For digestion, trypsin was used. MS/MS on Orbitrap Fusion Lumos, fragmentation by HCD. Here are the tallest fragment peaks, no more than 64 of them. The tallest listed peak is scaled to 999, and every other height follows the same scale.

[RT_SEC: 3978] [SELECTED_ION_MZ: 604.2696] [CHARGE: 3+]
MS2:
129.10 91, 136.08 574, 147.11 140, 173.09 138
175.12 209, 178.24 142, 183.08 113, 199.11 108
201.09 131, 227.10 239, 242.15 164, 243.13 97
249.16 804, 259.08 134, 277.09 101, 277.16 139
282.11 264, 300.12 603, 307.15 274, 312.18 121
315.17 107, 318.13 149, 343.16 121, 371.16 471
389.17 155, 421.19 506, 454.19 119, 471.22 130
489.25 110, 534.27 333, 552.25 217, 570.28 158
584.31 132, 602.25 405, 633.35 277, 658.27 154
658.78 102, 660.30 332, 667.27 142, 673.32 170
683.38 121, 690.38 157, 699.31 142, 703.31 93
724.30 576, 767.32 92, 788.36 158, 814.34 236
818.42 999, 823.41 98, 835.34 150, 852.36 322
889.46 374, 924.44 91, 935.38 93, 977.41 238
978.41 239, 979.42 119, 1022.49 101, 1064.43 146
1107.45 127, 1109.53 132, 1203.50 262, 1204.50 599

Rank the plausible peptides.
IQGGDIVEM[+15.9949]QGDEM[+15.9949]TR
How sure: high, 99%

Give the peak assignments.
y(6) at 724.30, y(6)-CH4SO at 660.30, y(7) at 852.36, y(4) at 552.25, y(1) at 175.12, b(2) at 242.15, y(7)-CH4SO at 788.36, y(7)-NH3 at 835.34, y(9)-CH4SO at 1064.43, y(5) at 667.27, b(6) at 584.31, b(5) at 471.22, b(7) at 683.38, b(5)-NH3 at 454.19
Apparently also in the isolation window: YLEAEPEYDEEEHR [z=3] - b(2) at 277.16, y(2) at 312.18, y(5) at 699.31, y(6) at 814.34, y(7) at 977.41, y(9) at 1203.50